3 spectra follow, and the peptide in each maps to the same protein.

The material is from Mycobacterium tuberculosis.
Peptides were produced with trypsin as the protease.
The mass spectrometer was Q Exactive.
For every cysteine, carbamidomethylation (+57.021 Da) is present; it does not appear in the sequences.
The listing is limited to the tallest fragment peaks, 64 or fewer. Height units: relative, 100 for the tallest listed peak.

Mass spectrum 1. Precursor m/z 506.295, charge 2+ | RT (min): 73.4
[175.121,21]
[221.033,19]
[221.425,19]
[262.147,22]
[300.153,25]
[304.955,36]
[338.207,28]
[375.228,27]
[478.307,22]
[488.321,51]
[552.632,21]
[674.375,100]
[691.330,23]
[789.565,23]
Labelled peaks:
y1+ +R 175.121
y2+ +S 262.147
y3+ +I 375.228
y4+ +I 488.321
y6+ +GE 674.375
b3+ +(pyro)-QLI 338.207
internal IGE 300.153
Top candidate: (pyro)-QLIGEIISR
Est. probability: 99%
Not ruled out: none found

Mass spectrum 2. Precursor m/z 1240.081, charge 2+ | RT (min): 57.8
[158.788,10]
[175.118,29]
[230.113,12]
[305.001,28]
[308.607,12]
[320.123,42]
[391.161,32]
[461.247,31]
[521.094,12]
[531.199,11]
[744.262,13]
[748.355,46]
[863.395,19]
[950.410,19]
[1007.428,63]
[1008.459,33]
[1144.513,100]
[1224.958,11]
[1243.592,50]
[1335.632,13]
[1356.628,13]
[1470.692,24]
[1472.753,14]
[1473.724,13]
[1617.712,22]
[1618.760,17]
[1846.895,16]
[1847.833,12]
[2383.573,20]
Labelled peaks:
y1+ +R 175.118
y4+ +SAQ 461.247
y7+ +SAE 748.355
y8+ +D 863.395
y9+ +S 950.410
y10+ +G 1007.428
y11+ +H 1144.513
y13+ +LV 1356.628
y14+ +N 1470.692
y17+ +TQF 1846.895
b3+ +GDF 320.123
b4+ +A 391.161
b12+ 1335.632
internal TQ 230.113
Top candidate: GDFALETQFNLVHGSDSAESAQR
Est. probability: 99%
Not ruled out: none found

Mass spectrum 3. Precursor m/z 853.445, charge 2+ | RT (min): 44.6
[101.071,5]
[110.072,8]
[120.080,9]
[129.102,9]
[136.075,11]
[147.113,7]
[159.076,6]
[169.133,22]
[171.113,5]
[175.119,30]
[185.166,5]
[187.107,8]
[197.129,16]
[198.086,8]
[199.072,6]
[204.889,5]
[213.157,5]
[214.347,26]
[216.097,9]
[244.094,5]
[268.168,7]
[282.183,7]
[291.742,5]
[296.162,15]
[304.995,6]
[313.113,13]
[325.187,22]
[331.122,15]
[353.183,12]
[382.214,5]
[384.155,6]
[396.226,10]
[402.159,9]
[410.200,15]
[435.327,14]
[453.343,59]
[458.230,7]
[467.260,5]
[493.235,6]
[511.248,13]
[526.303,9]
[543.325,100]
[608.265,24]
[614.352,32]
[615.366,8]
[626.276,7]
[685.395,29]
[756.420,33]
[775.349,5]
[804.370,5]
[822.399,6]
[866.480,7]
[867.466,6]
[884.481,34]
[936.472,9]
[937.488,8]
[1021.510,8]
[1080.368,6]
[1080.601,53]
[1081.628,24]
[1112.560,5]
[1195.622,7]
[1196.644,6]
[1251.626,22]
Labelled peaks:
y1+ +R 175.119
y5+ 543.325
y6+ +A 614.352
y7+ +A 685.395
y9+ +QA 884.481
y11+ +PV 1080.601
y12+ +D 1195.622
b3+ +(pyro)-QLA 296.162
b4+ +G 353.183
b5+ +G 410.200
b6+ +T 511.248
b7+ +D 626.276
b9+ +PV 822.399
b11+ +QA 1021.510
y5-NH3+ 526.303
y9-H2O+ 866.480
y9-NH3+ 867.466
b6-H2O+ 493.235
b7-H2O+ 608.265
a2+ 197.129
a3+ 268.168
a4+ 325.187
internal GT 159.076
internal GGT-H2O 198.086
internal GGT 216.097
internal GGTD 331.122
internal PVQAA 467.260
immonium Q 101.071
Top candidate: (pyro)-QLAGGTDPVQAAAPGTIR
Est. probability: 99%
Not ruled out: none found

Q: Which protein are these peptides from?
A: Nucleoside diphosphate kinase (ndkA, P9WJH7).

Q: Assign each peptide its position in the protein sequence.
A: QLIGEIISR (17-25), QLAGGTDPVQAAAPGTIR (87-104), GDFALETQFNLVHGSDSAESAQR (105-127).

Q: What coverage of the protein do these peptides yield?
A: The covered part amounts to 50 of 136 residues (37%).